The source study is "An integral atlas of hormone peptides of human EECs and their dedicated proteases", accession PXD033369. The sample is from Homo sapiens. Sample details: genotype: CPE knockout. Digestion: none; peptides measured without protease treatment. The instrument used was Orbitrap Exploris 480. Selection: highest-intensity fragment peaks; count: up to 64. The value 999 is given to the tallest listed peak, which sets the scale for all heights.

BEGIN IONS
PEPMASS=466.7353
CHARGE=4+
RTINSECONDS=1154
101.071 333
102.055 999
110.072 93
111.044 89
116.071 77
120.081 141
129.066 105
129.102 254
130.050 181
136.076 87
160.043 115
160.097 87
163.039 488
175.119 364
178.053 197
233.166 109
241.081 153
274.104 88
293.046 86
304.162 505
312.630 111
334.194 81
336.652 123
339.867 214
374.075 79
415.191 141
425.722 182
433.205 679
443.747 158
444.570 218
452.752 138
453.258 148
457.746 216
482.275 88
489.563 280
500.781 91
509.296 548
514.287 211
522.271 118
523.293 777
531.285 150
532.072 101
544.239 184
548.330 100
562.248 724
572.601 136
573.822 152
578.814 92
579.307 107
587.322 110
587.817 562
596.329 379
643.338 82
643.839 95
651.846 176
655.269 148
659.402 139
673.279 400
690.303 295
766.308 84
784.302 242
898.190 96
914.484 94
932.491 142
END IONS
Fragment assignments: [(175.119, "y1"), (304.162, "y2"), (433.205, "y3"), (562.248, "y4"), (690.303, "y5"), (659.402, "b6"), (932.491, "b9"), (523.293, "b10^2"), (587.817, "b11^2"), (651.846, "b12^2"), (415.191, "y3-H2O"), (544.239, "y4-H2O"), (673.279, "y5-NH3"), (336.652, "y5-H2O^2"), (914.484, "b9-H2O"), (457.746, "b9-H2O^2"), (578.814, "b11-H2O^2"), (579.307, "b11-NH3^2"), (643.338, "b12-NH3^2"), (233.166, "a2"), (274.104, "internal-SGE"), (101.071, "immonium Q"), (102.055, "immonium E"), (120.081, "immonium F"), (643.839, "b12-NH3^2 isotope")]
Proposed sequence: LFRGGKSGELEQEEER
ID confidence: very strong
Calculated mass: 1862.9123 Da
Precursor error: -0.1 ppm
Bonds covered: 8 of 15
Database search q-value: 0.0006
Source protein: Chromogranin-A (CHGA, P10645)
Location: 316-331
Taxon: Homo sapiens